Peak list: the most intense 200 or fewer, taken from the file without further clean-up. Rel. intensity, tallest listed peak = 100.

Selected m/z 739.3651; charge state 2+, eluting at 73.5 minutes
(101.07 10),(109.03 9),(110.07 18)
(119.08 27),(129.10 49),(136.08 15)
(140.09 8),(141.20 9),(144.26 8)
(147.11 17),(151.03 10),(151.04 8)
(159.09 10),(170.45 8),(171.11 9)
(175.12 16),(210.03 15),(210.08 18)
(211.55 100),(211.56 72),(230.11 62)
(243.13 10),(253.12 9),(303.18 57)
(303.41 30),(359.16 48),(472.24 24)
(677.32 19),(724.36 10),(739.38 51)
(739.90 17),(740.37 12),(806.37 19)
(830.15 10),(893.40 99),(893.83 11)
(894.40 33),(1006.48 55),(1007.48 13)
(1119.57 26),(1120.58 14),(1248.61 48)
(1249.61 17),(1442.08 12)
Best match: TQELISEATSDQR - very strong
Mods: none | Calculated monoisotopic mass: 1476.7056 Da | Share of listed intensity explained: 50% | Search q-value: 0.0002 | From protein: SD07787p (Mipep, Q8T8Q1) | Location: 70-82 | Precursor neutral mass: 1476.716 Da | Order not shown by the fragments: T1-Q2, A8-D11
Fragment matches:
imm(Q) 101.07
y1 175.12
b2 230.11
int EL 243.13
y2 303.18
b3 359.16
b4 472.24
y6 677.32
y7 806.37
y8 893.40
y8+i 894.40
y9 1006.48
y9+i 1007.48
y10 1119.57
y10+i 1120.58
y11 1248.61
y11+i 1249.61

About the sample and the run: Organism of origin: Drosophila melanogaster. Cleavage enzyme: trypsin. These are HCD spectra.